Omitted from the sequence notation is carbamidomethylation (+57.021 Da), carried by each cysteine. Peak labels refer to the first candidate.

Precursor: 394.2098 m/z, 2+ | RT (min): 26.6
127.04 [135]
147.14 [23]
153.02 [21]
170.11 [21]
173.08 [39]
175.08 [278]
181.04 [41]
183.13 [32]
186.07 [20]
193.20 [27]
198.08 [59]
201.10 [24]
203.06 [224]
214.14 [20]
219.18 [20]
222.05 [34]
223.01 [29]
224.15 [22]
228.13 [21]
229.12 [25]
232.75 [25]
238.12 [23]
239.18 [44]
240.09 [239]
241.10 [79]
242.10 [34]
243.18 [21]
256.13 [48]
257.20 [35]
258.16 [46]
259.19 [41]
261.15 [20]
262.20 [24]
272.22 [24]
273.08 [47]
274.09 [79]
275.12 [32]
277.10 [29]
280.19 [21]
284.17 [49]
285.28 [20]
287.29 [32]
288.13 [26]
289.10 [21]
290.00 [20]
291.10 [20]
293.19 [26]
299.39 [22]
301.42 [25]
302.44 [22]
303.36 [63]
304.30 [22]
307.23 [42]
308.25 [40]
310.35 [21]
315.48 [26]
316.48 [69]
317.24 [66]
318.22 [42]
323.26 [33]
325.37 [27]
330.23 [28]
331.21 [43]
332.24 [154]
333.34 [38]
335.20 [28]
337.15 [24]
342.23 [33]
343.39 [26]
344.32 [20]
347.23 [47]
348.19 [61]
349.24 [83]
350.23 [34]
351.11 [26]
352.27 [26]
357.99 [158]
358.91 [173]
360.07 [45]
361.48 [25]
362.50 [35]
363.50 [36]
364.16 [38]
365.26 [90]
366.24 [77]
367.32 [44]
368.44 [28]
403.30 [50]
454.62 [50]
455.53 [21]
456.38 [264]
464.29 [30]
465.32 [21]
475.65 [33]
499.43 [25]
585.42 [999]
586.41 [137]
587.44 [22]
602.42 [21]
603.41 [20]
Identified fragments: a2 or y1 175.08, b2 203.06, b3 332.24, y6++ 358.91, b4 403.30, y4 456.38, y5 585.42, y5 M+1 586.41
Peptide call: AMEAPIR
Estimated confidence: 98%
Mods: none; Elemental formula: C33H58N10O10S; Monoisotopic mass: 786.4058 Da; Matched intensity: 39%; Bonds covered: 4 of 6; Stretches of unproven order: P5-R7

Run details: Proteins were digested with trypsin. For these measurements the instrument was LTQ Orbitrap XL ETD. Fragment m/z values are accurate only to about 0.5.